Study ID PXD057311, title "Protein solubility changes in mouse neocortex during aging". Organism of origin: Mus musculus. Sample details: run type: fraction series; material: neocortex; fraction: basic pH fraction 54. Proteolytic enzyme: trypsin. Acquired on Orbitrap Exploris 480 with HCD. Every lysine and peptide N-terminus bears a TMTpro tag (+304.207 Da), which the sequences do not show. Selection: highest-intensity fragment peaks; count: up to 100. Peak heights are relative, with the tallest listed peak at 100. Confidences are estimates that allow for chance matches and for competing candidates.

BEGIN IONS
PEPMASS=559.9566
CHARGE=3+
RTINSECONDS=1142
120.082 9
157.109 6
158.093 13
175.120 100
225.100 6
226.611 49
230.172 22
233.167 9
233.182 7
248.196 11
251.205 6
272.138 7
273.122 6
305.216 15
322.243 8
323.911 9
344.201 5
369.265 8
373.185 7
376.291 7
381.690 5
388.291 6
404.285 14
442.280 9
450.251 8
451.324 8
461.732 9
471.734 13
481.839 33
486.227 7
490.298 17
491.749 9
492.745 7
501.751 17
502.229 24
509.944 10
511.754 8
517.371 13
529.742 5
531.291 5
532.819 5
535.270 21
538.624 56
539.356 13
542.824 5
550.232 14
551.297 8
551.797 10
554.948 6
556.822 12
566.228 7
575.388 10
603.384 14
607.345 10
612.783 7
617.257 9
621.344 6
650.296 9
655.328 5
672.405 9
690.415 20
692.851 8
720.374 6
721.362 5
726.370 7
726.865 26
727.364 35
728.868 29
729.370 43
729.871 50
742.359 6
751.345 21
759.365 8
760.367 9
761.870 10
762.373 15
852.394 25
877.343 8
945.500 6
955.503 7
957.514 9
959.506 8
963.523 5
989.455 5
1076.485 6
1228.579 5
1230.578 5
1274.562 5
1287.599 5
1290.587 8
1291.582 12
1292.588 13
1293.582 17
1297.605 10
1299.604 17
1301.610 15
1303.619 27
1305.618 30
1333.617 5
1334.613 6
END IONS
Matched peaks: y1 175.120, y4 566.228, b1++ 369.265, b4++ 556.822, b5++ 621.344, y1-H2O 157.109, y1-NH3 158.093, y2-H2O 272.138, y2-NH3 273.122, y3-CH4SO 373.185, y4-CH4SO 502.229, y5-CH4SO 617.257, y7-CH4SO 877.343, b3-H2O++ 490.298, precursor-CH4SO+++ 538.624, tag ion 305.216
ID: KMEDEM[+15.9949]DR
Est. probability: 0.85
Chemical formula: C56[13C]14H118N14[15N]4O24S2 | Calculated monoisotopic mass: 1676.8359 Da | Error: +7.2 ppm | Bond coverage: 4 of 7 | From protein: Vacuolar protein sorting-associated protein 51 homolog (Vps51, Q3UVL4) | Protein positions: 131-138 | Protein's organism: Mus musculus